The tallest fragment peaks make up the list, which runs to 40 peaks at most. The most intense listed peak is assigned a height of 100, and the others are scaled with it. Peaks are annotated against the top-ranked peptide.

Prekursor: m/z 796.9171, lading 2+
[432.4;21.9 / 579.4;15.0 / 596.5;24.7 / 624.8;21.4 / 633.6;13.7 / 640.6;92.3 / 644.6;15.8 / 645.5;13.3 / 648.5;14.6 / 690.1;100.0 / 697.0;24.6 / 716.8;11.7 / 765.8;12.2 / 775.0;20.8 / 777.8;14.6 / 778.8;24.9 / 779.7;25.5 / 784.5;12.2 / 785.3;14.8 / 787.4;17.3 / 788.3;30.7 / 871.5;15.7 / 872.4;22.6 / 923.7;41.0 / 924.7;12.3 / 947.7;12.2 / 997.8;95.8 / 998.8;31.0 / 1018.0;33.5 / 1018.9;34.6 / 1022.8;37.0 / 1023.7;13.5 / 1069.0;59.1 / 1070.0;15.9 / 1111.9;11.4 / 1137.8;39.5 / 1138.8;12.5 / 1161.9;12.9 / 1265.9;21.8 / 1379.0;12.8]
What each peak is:
y3	432.4
y5	648.5
y7	923.7
y8	1022.8
y9	1137.8
y10	1265.9
y10(2+)	633.6
y11	1379.0
y11(2+)	690.1
b10	1161.9
precursor-H2O(2+)	788.3
y7 iso1	924.7
y8 iso1	1023.7
y9 iso1	1138.8
Proposed peptide: TILQDVQFTDKER
Match confidence: high
Modified residues: none; Formula: C69H113N19O24; Calculated monoisotopic mass: 1591.8206 Da; Precursor error: -0.6 ppm; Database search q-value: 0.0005; Order not shown by the fragments: T1-I2, Q7-F8, T9-D10, K11-R13

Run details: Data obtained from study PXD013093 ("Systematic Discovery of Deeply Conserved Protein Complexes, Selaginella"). Sample source (organism): Selaginella moellendorffii. Conditions of this sample: run type: fraction series; material: green tissue; extract: native protein extract, size exclusion chromatography; fraction: SEC fraction 23. Protein cleavage by trypsin. Measurements were performed with Orbitrap Fusion Lumos as the instrument. MS2 resolution: low (0.5 m/z tolerance).